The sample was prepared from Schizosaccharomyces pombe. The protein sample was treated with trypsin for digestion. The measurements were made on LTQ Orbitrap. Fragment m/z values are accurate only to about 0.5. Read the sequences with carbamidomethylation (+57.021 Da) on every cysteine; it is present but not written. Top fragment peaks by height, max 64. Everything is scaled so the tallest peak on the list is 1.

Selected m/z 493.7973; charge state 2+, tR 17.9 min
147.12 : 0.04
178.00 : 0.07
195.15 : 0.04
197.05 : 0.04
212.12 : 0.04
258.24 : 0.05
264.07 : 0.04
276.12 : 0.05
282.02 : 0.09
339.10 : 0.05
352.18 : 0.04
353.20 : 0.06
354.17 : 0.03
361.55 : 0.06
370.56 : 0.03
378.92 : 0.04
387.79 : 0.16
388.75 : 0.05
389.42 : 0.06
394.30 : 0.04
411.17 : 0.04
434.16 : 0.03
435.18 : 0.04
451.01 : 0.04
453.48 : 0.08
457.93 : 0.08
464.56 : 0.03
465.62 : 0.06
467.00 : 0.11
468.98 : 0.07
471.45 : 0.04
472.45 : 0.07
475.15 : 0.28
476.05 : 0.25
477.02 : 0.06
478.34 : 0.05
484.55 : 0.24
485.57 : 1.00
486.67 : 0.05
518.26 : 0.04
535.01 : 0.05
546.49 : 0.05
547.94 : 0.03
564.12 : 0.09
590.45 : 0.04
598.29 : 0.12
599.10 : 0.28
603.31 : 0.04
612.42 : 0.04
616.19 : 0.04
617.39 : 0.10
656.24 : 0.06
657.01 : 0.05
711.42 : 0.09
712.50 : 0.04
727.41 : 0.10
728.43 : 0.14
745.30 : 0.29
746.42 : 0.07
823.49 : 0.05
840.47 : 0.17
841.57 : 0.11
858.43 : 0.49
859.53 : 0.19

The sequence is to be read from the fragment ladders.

The precursor is at m/z 493.7973, its charge is 2+, and its neutral mass is 985.580 Da.

From a start of water plus a proton (19.018), the y ions read from the C-terminal end:
y1 147.12: +128.10 = K/Q
y2 276.12: +129.00 = E
y4 518.26: +242.14 = possibly E + L/I, or K/Q + N
y5 617.39: +99.13 = V
y6 745.30: +127.91 = K/Q
y7 858.43: +113.13 = L/I
Delta (MH+ - last y): 128.16 = K/Q

With a proton (1.007) as the starting point, the b ladder from the N-terminus reads:
b 598.29: +597.28 = a gap, left open
b 711.42: +113.13 = L/I
b 840.47: +129.05 = E
Beyond the last b ion, up to the whole peptide (MH+, less water): 128.11 = K/Q

b 598.29 plus y 518.26 differs from the neutral mass plus two protons by 128.96 = E

The matching peptide is KLQVEIEK; 985.581 Da is its calculated mass. The steps do not tell L from I or K from Q, so the letters chosen there are not shown by the ladders.

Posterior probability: 99%
Ions assigned:
147.12	y(1)
276.12	y(2)
518.26	y(4)
617.39	y(5)
745.30	y(6)
858.43	y(7)
598.29	b(5)
711.42	b(6)
840.47	b(7)
727.41	y(6)-H2O
352.18	b(3)-H2O
353.20	b(3)-NH3
823.49	b(7)-NH3
484.55	precursor-H2O^2
485.57	precursor-NH3^2
712.50	b(6) 13C
746.42	y(6) 13C
841.57	b(7) 13C
859.53	y(7) 13C